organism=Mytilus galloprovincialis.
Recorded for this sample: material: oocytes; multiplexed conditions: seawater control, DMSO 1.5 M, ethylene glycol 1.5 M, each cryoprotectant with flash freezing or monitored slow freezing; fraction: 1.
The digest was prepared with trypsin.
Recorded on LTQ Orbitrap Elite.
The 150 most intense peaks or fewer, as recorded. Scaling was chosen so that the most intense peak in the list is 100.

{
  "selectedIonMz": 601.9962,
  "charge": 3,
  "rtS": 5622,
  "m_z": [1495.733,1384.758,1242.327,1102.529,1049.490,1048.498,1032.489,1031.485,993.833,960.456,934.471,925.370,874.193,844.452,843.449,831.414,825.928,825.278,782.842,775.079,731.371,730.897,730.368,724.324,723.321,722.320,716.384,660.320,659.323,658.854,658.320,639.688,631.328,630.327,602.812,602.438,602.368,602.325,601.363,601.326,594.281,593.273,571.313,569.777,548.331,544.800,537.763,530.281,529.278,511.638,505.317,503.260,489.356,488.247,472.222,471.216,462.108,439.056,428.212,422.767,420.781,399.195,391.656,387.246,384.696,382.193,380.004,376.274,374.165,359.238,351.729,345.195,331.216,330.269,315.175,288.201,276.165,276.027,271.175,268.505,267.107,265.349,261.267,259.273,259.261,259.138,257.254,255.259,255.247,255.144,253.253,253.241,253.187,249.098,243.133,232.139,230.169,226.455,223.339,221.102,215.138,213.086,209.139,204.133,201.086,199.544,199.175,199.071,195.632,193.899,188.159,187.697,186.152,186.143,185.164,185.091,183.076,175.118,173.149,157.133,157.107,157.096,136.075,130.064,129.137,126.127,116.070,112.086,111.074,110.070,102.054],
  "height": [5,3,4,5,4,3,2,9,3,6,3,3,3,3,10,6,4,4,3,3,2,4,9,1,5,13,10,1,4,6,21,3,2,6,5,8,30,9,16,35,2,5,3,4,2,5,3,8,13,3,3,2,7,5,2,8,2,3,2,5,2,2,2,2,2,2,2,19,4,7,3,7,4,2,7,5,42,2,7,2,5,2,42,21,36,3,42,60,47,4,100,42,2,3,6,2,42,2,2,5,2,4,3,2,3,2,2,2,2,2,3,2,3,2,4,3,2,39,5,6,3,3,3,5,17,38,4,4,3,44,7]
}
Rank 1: (+229.16)-DK(+229.16)AAEDDIEALR
How sure: fairly confident
Modified residues: a TMT 6/10/11-plex tag on the N-terminus and a TMT 6/10/11-plex tag on K2
Elemental formula: C71[13C]8H132N18[15N]2O27
Matched intensity: 20%
Bonds covered: 10 of 11
Neutral mass: 1802.967 Da
Order not shown by the fragments: D7-I8
Identified fragments: E immonium at 102.05, R-NH3 immonium at 112.09, reporter ion at 126.13, reporter ion at 129.14, y1-H2O at 157.11, y1 at 175.12, tag ion at 230.17, y2-NH3 at 271.18, y2 at 288.20, b1 at 345.20, b2++ at 351.73, y3 at 359.24, b3++ at 387.25, b4++ at 422.77, b6++ at 544.80, b8++ at 658.85, y6 at 716.38, y7 at 831.41, y8 at 960.46, y9 at 1031.49, y9 iso1 at 1032.49, y10 at 1102.53